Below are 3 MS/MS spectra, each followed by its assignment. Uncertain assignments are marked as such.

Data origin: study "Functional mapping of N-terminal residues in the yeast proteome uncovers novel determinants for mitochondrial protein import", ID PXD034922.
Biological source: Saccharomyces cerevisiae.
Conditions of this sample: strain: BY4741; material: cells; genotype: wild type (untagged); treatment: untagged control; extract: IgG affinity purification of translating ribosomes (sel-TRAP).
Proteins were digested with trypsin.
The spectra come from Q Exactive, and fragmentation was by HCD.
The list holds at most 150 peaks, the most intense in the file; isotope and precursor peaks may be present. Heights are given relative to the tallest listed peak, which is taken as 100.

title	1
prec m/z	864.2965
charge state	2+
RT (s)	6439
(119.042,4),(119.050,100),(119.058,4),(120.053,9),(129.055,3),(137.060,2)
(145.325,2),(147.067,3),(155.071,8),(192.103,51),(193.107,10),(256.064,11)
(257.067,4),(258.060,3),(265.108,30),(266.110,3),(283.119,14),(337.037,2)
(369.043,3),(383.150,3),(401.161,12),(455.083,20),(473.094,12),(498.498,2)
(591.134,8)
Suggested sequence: unknown

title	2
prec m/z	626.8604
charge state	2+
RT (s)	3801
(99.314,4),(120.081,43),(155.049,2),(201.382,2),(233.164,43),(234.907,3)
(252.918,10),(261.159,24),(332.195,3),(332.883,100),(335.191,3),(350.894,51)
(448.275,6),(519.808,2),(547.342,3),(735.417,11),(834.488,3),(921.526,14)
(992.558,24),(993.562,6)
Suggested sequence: not identified

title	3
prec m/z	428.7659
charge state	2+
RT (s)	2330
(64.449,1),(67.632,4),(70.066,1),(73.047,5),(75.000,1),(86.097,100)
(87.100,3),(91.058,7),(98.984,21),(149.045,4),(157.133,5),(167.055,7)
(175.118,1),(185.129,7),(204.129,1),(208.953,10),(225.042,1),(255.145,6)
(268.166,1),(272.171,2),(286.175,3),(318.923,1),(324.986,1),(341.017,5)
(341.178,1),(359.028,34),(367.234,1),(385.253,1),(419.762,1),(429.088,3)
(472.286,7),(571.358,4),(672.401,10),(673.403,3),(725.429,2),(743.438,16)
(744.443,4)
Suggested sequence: IKETLPR
Estimated confidence: low
Lower-ranked matches: none
Interpreted peaks: y1+ 175.118, y2+ 272.171, y3+ 385.253, y6+ 743.438, b4+ 472.286, y2-NH3+ 255.145, y6-H2O+ 725.429, p-H2O++ 419.762, P immonium 70.066, L/I immonium 86.097, L/I immonium M+1 87.100, y6+ M+1 744.443